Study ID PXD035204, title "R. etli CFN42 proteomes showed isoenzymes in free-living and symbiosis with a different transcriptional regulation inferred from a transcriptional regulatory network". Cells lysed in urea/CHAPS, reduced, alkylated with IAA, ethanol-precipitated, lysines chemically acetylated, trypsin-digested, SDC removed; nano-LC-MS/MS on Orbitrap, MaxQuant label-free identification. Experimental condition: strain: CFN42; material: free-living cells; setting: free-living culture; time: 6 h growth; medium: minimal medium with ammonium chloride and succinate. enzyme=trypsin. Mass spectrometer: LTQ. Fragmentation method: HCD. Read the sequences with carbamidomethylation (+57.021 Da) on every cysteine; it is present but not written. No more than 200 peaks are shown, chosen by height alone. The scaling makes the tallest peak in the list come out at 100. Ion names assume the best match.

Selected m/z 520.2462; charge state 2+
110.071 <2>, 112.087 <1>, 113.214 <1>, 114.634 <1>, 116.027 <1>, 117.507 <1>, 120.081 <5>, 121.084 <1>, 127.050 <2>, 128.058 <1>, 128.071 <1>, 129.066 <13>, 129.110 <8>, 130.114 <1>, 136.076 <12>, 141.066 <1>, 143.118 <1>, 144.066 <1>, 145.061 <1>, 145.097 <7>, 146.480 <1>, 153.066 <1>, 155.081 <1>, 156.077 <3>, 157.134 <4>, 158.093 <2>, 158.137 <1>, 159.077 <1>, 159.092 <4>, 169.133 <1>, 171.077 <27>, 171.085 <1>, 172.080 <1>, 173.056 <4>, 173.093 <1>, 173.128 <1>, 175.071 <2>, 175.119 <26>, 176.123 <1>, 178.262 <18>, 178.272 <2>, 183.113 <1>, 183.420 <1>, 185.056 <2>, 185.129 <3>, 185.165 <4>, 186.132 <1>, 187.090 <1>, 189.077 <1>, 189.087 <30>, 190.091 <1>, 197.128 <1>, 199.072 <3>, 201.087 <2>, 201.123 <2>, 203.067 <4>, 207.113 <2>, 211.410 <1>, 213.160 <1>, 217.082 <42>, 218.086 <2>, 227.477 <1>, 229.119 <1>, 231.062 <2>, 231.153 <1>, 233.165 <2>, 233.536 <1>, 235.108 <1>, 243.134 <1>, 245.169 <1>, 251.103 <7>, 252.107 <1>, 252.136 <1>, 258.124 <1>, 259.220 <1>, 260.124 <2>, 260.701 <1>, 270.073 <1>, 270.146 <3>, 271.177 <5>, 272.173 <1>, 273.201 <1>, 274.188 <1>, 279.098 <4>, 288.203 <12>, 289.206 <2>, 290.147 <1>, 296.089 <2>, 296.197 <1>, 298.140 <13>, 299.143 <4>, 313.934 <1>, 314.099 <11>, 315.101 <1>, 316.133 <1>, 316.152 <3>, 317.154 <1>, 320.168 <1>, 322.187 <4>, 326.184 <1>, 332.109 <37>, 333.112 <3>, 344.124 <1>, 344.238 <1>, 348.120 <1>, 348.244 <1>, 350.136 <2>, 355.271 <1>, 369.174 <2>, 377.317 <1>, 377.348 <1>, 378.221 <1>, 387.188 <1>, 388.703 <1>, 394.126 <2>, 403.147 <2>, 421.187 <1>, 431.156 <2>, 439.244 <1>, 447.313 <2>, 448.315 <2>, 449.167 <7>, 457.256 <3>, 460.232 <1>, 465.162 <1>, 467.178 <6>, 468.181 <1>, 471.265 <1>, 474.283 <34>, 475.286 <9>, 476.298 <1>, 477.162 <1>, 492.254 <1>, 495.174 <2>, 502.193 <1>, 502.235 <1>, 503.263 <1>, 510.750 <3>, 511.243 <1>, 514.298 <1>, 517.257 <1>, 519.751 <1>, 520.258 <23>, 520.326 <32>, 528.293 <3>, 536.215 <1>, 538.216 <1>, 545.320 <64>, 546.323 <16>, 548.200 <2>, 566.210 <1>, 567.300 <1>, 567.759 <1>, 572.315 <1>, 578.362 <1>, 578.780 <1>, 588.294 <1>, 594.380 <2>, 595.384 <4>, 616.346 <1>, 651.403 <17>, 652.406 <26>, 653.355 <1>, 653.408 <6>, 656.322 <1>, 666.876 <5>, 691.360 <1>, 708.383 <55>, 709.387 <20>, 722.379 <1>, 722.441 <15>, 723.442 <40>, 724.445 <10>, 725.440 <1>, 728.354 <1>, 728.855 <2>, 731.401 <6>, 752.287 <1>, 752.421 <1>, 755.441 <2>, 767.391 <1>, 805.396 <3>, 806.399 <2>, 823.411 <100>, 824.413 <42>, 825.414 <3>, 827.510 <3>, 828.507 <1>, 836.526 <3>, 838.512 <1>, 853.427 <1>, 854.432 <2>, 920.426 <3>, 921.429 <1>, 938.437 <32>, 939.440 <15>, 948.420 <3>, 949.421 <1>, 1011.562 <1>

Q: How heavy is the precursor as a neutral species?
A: The neutral mass is 1038.478 Da, from (m/z − 1.00728) × 2.

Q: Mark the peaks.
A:
mz,ion
112.087,imm. R-17
136.076,imm. Y
158.093,y1-17
159.092,imm. W
175.119,y1
176.123,y1+i
189.087,a2
190.091,a2+i
199.072,b2-18
203.067,DD-28 internal
207.113,YA-28 internal
217.082,b2
218.086,b2+i
231.062,DD internal
235.108,YA internal
251.103,DY-28 internal
252.107,DY-28 internal+i
258.124,AW internal
271.177,y2-17
279.098,DY internal
288.203,y2
289.206,y2+i
314.099,b3-18
315.101,b3-18+i
332.109,b3
333.112,b3+i
350.136,DYA internal
394.126,DDY internal
421.187,YAW internal
457.256,y3-17
465.162,DDYA internal
467.178,a4
468.181,a4+i
474.283,y3
475.286,y3+i
477.162,b4-18
495.174,b4
511.243,precursor-18(2+)
528.293,y4-17
536.215,DYAW internal
538.216,a5
545.320,y4
546.323,y4+i
548.200,b5-18
566.210,b5
691.360,y5-17
708.383,y5
709.387,y5+i
752.287,b6
805.396,y6-18
806.399,y6-18+i
823.411,y6
824.413,y6+i
825.414,y6+2i
920.426,y7-18
921.429,y7-18+i
938.437,y7
939.440,y7+i

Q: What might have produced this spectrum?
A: TDDYAWLR - very strong, 99%

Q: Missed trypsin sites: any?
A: No site was missed.

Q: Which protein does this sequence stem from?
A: Protease II protein (ptrB, Q2KAV5), residues 28 to 35.

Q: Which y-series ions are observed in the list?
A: y1, y2, y3, y4, y5, y6 and y7.